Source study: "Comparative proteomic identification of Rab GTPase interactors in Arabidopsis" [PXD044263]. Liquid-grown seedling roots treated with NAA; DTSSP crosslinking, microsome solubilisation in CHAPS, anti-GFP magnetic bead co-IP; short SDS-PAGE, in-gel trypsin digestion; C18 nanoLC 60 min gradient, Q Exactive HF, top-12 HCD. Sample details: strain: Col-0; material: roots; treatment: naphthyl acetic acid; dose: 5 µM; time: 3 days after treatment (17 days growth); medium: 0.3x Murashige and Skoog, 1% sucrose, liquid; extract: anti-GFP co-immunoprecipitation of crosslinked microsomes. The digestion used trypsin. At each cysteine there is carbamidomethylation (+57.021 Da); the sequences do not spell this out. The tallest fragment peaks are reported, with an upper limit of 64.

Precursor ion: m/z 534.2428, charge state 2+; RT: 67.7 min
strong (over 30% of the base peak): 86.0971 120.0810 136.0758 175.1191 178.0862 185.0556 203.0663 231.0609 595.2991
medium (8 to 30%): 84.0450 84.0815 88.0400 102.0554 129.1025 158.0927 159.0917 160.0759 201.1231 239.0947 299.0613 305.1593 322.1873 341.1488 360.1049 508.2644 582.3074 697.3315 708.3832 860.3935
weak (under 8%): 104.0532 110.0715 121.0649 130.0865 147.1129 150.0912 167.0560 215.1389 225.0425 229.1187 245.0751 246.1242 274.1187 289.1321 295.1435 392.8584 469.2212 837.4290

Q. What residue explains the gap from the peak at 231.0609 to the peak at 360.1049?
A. The two peaks differ by 129.0440; this matches glutamate (E), residue mass 129.0426.

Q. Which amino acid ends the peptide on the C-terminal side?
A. Residue: arginine (R).

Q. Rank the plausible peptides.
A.
1. DDELSWFR (prob. 0.99)

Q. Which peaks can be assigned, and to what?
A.
* 86.10 = immonium L/I
* 595.30 = y4
* 175.12 = y1
* 231.06 = b2
* 120.08 = immonium F
* 203.07 = a2
* 102.06 = immonium E
* 708.38 = y5
* 84.05 = immonium E-H2O
* 88.04 = a1
* 322.19 = y2
* 508.26 = y3
* 159.09 = immonium W
* 360.10 = b3
* 305.16 = y2-NH3
* 158.09 = y1-NH3
* 201.12 = LS internal
* 274.12 = SW internal
* 837.43 = y6
* 246.12 = SW-CO internal
* 245.08 = DE internal

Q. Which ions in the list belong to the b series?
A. b2 and b3.